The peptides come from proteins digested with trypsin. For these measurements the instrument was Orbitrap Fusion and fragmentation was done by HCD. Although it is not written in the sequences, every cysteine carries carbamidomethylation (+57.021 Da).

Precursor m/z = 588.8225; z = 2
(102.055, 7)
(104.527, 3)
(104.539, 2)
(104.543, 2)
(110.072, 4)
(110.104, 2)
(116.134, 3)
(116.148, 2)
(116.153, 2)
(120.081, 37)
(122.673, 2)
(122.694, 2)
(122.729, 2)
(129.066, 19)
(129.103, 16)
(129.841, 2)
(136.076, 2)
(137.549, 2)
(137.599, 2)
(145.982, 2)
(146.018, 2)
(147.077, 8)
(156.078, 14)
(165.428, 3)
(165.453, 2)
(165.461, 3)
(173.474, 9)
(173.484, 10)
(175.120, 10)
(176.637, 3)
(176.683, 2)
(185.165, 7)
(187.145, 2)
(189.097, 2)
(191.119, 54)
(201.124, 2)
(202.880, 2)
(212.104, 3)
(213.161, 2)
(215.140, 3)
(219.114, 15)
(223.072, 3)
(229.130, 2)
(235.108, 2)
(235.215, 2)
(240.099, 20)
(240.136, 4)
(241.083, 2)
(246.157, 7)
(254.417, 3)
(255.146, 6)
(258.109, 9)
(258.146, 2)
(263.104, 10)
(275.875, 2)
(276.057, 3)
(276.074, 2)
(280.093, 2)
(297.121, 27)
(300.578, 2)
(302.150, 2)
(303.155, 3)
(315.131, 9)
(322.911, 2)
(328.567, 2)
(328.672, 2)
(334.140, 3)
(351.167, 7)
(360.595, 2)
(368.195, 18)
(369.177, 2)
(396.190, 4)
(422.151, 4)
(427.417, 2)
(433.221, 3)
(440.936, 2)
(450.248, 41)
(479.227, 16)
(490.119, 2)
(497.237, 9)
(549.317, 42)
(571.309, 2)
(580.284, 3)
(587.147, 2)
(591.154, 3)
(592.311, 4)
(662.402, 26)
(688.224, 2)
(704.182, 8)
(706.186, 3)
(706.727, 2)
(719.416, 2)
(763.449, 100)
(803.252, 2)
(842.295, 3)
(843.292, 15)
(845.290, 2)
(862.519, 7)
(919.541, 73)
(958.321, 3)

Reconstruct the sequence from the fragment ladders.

Precursor m/z = 588.8225, charge = 2+, neutral mass = 1175.630 Da.

y series, read from the C-terminus, beginning at water plus a proton (19.018):
y1 175.120: +156.102 = R
y2 246.157: +71.037 = A
y4 450.248: +204.091 = a gap that fits F + G (order open)
y5 549.317: +99.069 = V
y6 662.402: +113.085 = L/I
y7 763.449: +101.047 = T
y8 862.519: +99.070 = V
y9 919.541: +57.022 = G
What remains between the final y ion and the whole peptide (MH+)? 257.10 = a gap that fits A + W, or C(+57.02) + P, or E + Q (order open)

b fragments, read from the N-terminus, starting with one proton (1.007):
b2 258.109: +257.102 = a gap that fits A + W, or C(+57.02) + P, or E + Q (order open)
b3 315.131: +57.022 = G

These singly charged ions give only part of the sequence: (257.102 Da)GVTLV(204.091 Da)AR. L is written for L/I.

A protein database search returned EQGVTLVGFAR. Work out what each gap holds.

257.102: EQ, 257.101 by calculation
204.091: GF, 204.090 by calculation
The peptide's calculated mass is 1175.630 Da.

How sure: confident
Peak identities:
* 102.055 = a(1)
* 120.081 = imm F
* 175.120 = y(1)
* 185.165 = internal-LV-CO
* 187.145 = internal-TL-CO
* 191.119 = internal-FA-CO
* 201.124 = internal-VT
* 213.161 = internal-LV
* 215.140 = internal-TL
* 219.114 = internal-FA
* 229.130 = y(2)-NH3
* 240.099 = b(2)-H2O
* 240.136 = internal-GVT-H2O
* 241.083 = b(2)-NH3
* 246.157 = y(2)
* 258.109 = b(2)
* 258.146 = internal-GVT
* 297.121 = b(3)-H2O
* 315.131 = b(3)
* 396.190 = b(4)-H2O
* 433.221 = y(4)-NH3
* 450.248 = y(4)
* 497.237 = b(5)-H2O
* 549.317 = y(5)
* 662.402 = y(6)
* 763.449 = y(7)
* 862.519 = y(8)
* 919.541 = y(9)